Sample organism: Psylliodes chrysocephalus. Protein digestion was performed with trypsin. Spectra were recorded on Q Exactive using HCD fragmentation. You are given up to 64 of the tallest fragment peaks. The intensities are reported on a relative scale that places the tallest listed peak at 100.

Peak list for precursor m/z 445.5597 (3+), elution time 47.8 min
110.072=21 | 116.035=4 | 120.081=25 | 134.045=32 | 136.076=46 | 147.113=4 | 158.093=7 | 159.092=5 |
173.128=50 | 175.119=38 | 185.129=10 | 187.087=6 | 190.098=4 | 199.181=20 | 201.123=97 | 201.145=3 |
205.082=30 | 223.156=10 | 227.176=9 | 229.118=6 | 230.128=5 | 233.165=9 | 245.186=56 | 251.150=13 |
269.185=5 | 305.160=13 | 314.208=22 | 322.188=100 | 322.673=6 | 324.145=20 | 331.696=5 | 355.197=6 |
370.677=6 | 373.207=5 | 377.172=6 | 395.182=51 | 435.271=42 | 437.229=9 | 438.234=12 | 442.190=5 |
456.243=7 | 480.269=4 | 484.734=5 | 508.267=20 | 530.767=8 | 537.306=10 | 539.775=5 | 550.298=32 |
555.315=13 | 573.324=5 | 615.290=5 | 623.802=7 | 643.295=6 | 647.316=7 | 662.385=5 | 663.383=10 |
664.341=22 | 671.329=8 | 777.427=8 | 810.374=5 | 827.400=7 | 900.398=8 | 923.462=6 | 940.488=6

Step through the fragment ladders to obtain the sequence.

A precursor at m/z 445.5597 with charge 3+ means a neutral mass of 1333.657 Da.

We read the y series from the C-terminus, starting from water plus a proton (19.018):
y1 175.119: +156.101 = R
y2 322.188: +147.069 = F
y3 435.271: +113.083 = L/I
y4 550.298: +115.027 = D
y5 664.341: +114.043 = N
y6 827.400: +163.059 = Y
y7 940.488: +113.088 = L/I
Beyond the last y ion, up to the whole peptide (MH+): 394.18 = an open gap

Reading from the N-terminal end, the b series starts at a proton (1.007):
b(n) 395.182: +394.175 = an open gap
b(n) 508.267: +113.085 = L/I
b(n) 671.329: +163.062 = Y
b(n) 900.398: +229.069 = a gap that could be D + N
Last b ion to whole peptide (MH+, less water): 416.26 = an open gap

Combined: [gap 394.175]LYNDLFR. These steps give only the mass of each gap. I and L are not distinguished.

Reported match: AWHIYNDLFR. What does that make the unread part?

AWH weighs 394.175, for the gap of 394.175.
Its calculated mass is 1333.657 Da, and the precursor gives 1333.657.

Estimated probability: 99%
Peaks accounted for: imm. H at 110.072; imm. F at 120.081; imm. Y at 136.076; y_1-NH3 at 158.093; imm. W at 159.092; y_1 at 175.119; DL-CO internal at 201.123; HI-CO internal at 223.156; DL internal at 229.118; a_2 at 230.128; HI internal at 251.150; y_2-NH3 at 305.160; y_2 at 322.188; WH internal at 324.145; b_3-H2O at 377.172; b_3 at 395.182; y_3 at 435.271; WHI internal at 437.229; b_7-NH3(2+) at 442.190; a_4 at 480.269; b_4 at 508.267; y_8-NH3(2+) at 530.767; y_4 at 550.298; y_9-NH3(2+) at 623.802; y_5-NH3 at 647.316; y_5 at 664.341; b_5 at 671.329; y_6-NH3 at 810.374; y_6 at 827.400; b_7 at 900.398; y_7-NH3 at 923.462; y_7 at 940.488